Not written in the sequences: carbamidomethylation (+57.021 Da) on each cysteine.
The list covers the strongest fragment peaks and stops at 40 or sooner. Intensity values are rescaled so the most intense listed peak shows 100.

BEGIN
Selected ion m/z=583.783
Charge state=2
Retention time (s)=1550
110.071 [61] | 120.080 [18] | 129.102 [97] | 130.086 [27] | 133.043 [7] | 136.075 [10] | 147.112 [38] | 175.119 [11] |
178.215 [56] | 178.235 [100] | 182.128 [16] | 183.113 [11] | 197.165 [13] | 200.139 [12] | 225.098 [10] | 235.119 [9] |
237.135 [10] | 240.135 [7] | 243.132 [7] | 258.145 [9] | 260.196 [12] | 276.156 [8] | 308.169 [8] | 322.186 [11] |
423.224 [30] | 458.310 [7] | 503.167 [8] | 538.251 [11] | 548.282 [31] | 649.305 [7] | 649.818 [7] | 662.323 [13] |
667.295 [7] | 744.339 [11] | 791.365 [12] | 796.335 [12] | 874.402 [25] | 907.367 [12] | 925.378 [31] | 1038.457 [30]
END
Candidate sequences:
* KLEEEDFEK (secure, 99%)
Modified residues: none
Formula: C51H79N11O20
Theoretical neutral mass: 1165.5503 Da
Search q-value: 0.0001
Precursor neutral mass: 1165.551 Da
Assigned peaks: 120.08 [immonium F], 129.10 [y1-H2O], 130.09 [y1-NH3], 147.11 [y1], 258.15 [y2-H2O], 276.16 [y2], 423.22 [y3], 538.25 [y4], 667.30 [y5], 744.34 [b6], 796.34 [y6], 907.37 [y7-H2O], 925.38 [y7], 1038.46 [y8]

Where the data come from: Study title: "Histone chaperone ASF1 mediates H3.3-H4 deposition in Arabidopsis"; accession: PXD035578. Sample source (organism): Arabidopsis thaliana. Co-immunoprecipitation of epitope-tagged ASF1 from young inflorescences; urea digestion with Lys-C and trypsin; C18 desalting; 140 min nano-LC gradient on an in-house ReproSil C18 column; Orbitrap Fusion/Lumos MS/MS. Conditions of this sample: strain: Col-0; method: IP-MS, 140 min gradient, Orbitrap. The digesting enzyme was trypsin. Fragmentation by HCD.